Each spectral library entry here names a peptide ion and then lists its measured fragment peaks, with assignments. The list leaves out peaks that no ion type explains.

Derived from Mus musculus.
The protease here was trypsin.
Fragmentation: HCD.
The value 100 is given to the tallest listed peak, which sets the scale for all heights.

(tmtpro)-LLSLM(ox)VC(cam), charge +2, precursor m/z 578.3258
<peaks>
- [179.048,100%] y1
- [219.116,9%] internal M(ox)V-CO
- [247.111,5%] internal M(ox)V
- [261.127,3%] internal LM(ox)
- [278.117,60%] y2
- [305.215,9%] intact tag
- [390.303,7%] a1
- [418.298,23%] b1
- [425.151,5%] y3
- [531.383,26%] b2
- [546.325,17%] p-CH4SO²⁺
- [600.404,27%] b3-H2O
- [618.414,60%] b3
- [703.504,9%] a4
- [713.488,17%] b4-H2O
- [731.498,98%] b4
- [814.535,30%] b5-CH4SO
- [878.534,76%] b5
- [913.605,6%] b6-CH4SO
- [977.603,13%] b6
</peaks>
Match confidence: near certain

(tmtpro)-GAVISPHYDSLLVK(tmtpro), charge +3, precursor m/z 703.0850
<peaks>
- [110.071,28%] Imm-H
- [136.076,7%] Imm-Y
- [207.124,26%] internal PH-CO
- [235.119,28%] internal PH
- [305.214,8%] intact tag
- [415.259,5%] b2-H2O
- [416.156,7%] internal HYD
- [433.273,18%] b2
- [451.320,76%] y1
- [483.789,73%] b7²⁺
- [504.346,7%] a3
- [513.209,12%] internal PHYD
- [532.342,57%] b3
- [550.389,72%] y2
- [565.321,18%] b8²⁺
- [600.240,7%] internal PHYDS
- [622.834,71%] b9²⁺
- [639.873,8%] y8²⁺
- [645.427,51%] b4
- [657.344,61%] b10-H2O²⁺
- [663.474,60%] y3
- [666.350,62%] b10²⁺
- [688.399,8%] y9²⁺
- [713.325,5%] internal PHYDSL
- [713.886,38%] b11-H2O²⁺
- [714.447,42%] b5-H2O
- [722.891,16%] b11²⁺
- [732.458,100%] b5
- [776.557,17%] y4
- [779.434,12%] b12²⁺
- [863.589,29%] y5
- [966.570,8%] b7
- [978.617,32%] y6
- [1141.681,31%] y7
- [1244.660,12%] b9
- [1278.741,9%] y8
- [1375.794,9%] y9
</peaks>
Match confidence: near certain

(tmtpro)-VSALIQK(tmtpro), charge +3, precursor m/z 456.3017
<peaks>
- [226.164,4%] y1²⁺
- [242.150,3%] internal IQ
- [281.679,10%] y2-NH3²⁺
- [290.193,3%] y2²⁺
- [305.214,7%] intact tag
- [346.735,1%] y3²⁺
- [376.288,2%] a1
- [404.283,10%] b1
- [451.320,44%] y1
- [473.305,5%] b2-H2O
- [491.315,12%] b2
- [534.357,7%] a3
- [544.342,9%] b3-H2O
- [561.367,6%] y2-H2O
- [562.351,100%] b3
- [579.378,46%] y2
- [647.441,10%] a4
- [657.425,2%] b4-H2O
- [675.435,96%] b4
- [692.463,9%] y3
- [760.526,1%] a5
- [788.521,10%] b5
</peaks>
Match confidence: near certain

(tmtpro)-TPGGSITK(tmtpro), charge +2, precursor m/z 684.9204
<peaks>
- [212.103,2%] internal PGG
- [299.135,5%] internal PGGS
- [305.214,18%] intact tag
- [378.267,17%] a1
- [406.262,68%] b1
- [433.309,6%] y1-H2O
- [451.321,20%] y1
- [482.294,4%] y7²⁺
- [513.267,2%] internal PGGSIT
- [552.368,23%] y2
- [560.338,2%] b3
- [617.359,4%] b4
- [665.454,7%] y3
- [675.917,7%] p-H2O²⁺
- [676.399,2%] a5
- [704.390,11%] b5
- [752.485,6%] y4
- [789.478,2%] a6
- [799.464,2%] b6-H2O
- [809.512,6%] y5
- [817.474,7%] b6
- [866.530,7%] y6
- [918.522,7%] b7
- [945.570,5%] y7-H2O
- [963.580,100%] y7
</peaks>
Match confidence: near certain

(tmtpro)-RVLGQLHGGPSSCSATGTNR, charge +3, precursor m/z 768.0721
<peaks>
- [158.092,7%] y1-NH3
- [167.093,5%] internal HG-CO
- [175.119,27%] y1
- [185.092,4%] internal PS
- [195.088,8%] internal HG
- [252.109,5%] internal HGG
- [289.162,8%] y2
- [299.172,4%] internal LGQ
- [390.210,5%] y3
- [429.778,10%] b5²⁺
- [430.206,4%] y4-NH3
- [447.232,11%] y4
- [486.320,15%] b6²⁺
- [548.278,15%] y5
- [554.849,60%] b7²⁺
- [583.360,51%] b8²⁺
- [611.871,43%] b9²⁺
- [619.314,8%] y6
- [657.288,6%] y14-H2O²⁺
- [666.291,30%] y14²⁺
- [706.346,18%] y7
- [762.066,9%] p-H2O³⁺
- [762.398,34%] p-NH3³⁺
- [762.730,60%] p-NH3³⁺ isotope
- [809.357,12%] y8
- [830.549,6%] a5
- [841.523,10%] b5-NH3
- [858.548,18%] b5
- [896.389,15%] y9
- [921.447,8%] y19²⁺
- [943.637,33%] a6
- [954.609,10%] b6-NH3
- [971.632,39%] b6
- [983.420,10%] y10
- [1080.470,57%] y11
- [1108.690,6%] b7
- [1137.495,41%] y12
- [1176.504,7%] y13-H2O
- [1194.515,100%] y13
- [1331.572,19%] y14
</peaks>
Match confidence: near certain

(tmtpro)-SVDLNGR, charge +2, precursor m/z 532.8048
<peaks>
- [157.108,2%] y1-H2O
- [158.092,10%] y1-NH3
- [175.119,21%] y1
- [215.114,8%] y2-NH3
- [232.141,5%] y2
- [305.215,3%] intact tag
- [329.157,7%] y3-NH3
- [346.182,3%] y3
- [392.247,6%] b1
- [442.240,2%] y4-NH3
- [459.268,100%] y4
- [491.316,6%] b2
- [523.800,12%] p-H2O²⁺
- [524.291,8%] p-NH3²⁺
- [557.267,2%] y5-NH3
- [574.294,4%] y5
- [606.343,81%] b3
- [673.362,4%] y6
- [691.430,2%] a4
- [719.427,15%] b4
- [805.475,2%] a5
- [833.471,13%] b5
- [890.499,7%] b6
</peaks>
Match confidence: near certain